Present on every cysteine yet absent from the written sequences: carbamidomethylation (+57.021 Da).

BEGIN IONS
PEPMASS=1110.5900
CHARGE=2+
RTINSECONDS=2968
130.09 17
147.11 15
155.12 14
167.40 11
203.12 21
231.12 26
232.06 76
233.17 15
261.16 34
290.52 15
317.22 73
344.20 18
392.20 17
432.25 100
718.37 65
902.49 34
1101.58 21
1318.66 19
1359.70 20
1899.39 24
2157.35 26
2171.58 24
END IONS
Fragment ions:
ion	m/z
y1 +K	147.11
y3 +GI	317.22
y4 +N[Deamidated]	432.25
y7 +SQA	718.37
y9 +AL	902.49
y11 +QA	1101.58
b2 +VM	231.12
b3 +L	344.20
b11	1318.66
y1-17	130.09
a2	203.12
int LF	261.16
Sequence: VMLFLEEKEQAALSQAN[Deamidated]GIK
Probability correct: 90%
PTMs: deamidation on N17 | Elemental formula: C98H162N24O32S | Calculated monoisotopic mass: 2219.1508 Da | Share of listed intensity explained: 65% | Cleavages seen: 8 of 19 | Precursor neutral mass: 2219.165 Da | Order not fixed by the main ion series: V1-M2, F4-E9, Q10-A11, A12-L13, S14-A16, G18-I19

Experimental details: Sample origin: Homo sapiens. Spectra were acquired by HCD fragmentation.